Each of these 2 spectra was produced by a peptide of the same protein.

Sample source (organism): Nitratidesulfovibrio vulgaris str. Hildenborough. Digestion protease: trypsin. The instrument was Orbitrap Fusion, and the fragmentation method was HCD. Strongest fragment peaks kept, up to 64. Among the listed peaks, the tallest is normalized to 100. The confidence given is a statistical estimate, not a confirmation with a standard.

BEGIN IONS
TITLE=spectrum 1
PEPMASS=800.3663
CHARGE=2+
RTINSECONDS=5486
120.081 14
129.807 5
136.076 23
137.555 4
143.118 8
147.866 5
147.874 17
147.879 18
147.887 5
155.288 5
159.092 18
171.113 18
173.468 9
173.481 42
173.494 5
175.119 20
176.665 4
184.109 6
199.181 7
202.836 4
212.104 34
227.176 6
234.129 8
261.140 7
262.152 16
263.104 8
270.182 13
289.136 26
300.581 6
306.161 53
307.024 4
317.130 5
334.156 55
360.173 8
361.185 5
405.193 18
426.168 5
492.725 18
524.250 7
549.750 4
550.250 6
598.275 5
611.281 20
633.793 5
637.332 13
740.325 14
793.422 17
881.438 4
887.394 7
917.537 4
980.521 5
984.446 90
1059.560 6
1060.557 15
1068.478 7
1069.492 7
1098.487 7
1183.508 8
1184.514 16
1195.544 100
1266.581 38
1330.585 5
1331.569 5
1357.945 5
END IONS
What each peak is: 175.119 -> y1 | 361.185 -> y3 | 524.250 -> y4 | 611.281 -> y5 | 740.325 -> y6 | 887.394 -> y7 | 984.446 -> y8 | 492.725 -> y8++ | 1098.487 -> y9 | 549.750 -> y9++ | 1195.544 -> y10 | 598.275 -> y10++ | 1266.581 -> y11 | 633.793 -> y11++ | 334.156 -> b2 | 405.193 -> b3 | 306.161 -> a2 | 184.109 -> PN-CO internal | 212.104 -> PN internal | 120.081 -> imm. F | 136.076 -> imm. Y | 159.092 -> imm. W
Top hit: WFAPNPFESYADR, 99%

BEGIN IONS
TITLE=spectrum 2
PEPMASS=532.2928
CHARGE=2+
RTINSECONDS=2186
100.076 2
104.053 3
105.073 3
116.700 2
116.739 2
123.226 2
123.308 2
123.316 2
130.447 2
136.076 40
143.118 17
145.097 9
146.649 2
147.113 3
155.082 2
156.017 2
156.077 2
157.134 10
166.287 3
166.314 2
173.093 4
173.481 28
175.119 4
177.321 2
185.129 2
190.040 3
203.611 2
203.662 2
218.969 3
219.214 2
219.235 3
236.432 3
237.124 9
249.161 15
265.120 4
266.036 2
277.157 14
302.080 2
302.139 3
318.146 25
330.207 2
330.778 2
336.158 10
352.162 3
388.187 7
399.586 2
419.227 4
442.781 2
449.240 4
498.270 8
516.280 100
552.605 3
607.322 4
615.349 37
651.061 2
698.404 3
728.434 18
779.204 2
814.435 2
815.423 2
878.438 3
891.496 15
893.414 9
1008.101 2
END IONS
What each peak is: 147.113 -> y1 | 419.227 -> y5 | 516.280 -> y6 | 615.349 -> y7 | 728.434 -> y8 | 891.496 -> y9 | 173.093 -> b2 | 336.158 -> b3 | 449.240 -> b4 | 498.270 -> y6-H2O | 155.082 -> b2-H2O | 318.146 -> b3-H2O | 145.097 -> a2 | 237.124 -> TY-CO internal | 249.161 -> YL-CO internal | 265.120 -> TY internal | 277.157 -> YL internal | 136.076 -> imm. Y
Top hit: ATYLVPGGGTK, 99%

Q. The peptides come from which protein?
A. Glu/Leu/Phe/Val dehydrogenase family protein (DVU_0964, Q72DG5).

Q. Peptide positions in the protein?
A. ATYLVPGGGTK (91-101), WFAPNPFESYADR (295-307).

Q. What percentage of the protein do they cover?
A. 2% of the protein: 24 of 997 residues.